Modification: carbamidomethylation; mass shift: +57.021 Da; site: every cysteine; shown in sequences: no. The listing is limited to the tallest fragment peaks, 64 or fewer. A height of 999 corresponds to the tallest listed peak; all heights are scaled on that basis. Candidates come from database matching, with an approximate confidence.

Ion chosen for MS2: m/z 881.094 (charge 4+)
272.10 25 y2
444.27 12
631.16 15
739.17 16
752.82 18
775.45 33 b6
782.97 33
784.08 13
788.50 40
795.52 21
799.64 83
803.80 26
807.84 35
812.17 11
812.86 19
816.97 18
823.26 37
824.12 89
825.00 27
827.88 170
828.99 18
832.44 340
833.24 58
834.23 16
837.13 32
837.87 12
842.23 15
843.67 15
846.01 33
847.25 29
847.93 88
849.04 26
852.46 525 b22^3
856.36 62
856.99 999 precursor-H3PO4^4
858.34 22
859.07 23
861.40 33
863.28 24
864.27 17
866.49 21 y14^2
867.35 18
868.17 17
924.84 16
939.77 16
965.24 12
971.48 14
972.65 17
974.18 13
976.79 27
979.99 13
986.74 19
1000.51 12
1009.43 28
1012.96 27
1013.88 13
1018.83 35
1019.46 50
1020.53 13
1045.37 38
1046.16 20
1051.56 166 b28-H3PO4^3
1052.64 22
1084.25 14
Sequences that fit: {"LDHELS[Phospho]LDRESEAGTGS[Phospho]SEHEDGEREGS[Phospho]PR": "20%", "LDHELS[Phospho]LDRESEAGTGSS[Phospho]EHEDGEREGS[Phospho]PR": "15%", "LDHELS[Phospho]LDRESEAGTGS[Phospho]S[Phospho]EHEDGEREGSPR": "15%", "LDHELSLDRES[Phospho]EAGTGS[Phospho]SEHEDGEREGS[Phospho]PR": "5%"}

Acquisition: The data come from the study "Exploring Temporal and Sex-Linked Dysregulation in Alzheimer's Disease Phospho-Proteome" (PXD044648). Sample from Mus musculus. Hippocampus lysed in 2% SDS with protease/phosphatase inhibitors, FASP digestion with LysC/trypsin, C18 desalting, TiO2 phosphopeptide enrichment; 300 ng injected, randomized; NanoAcquity UPLC with Orbitrap Elite LC-MS/MS. Sample conditions: material: hippocampus; time: 9 months of age; extract: TiO2-enriched phosphopeptides. Protease used: trypsin. The measurements used LTQ Orbitrap Elite as the mass spectrometer and CID for fragmentation. Fragments were measured at unit resolution, so match them within 0.5 m/z.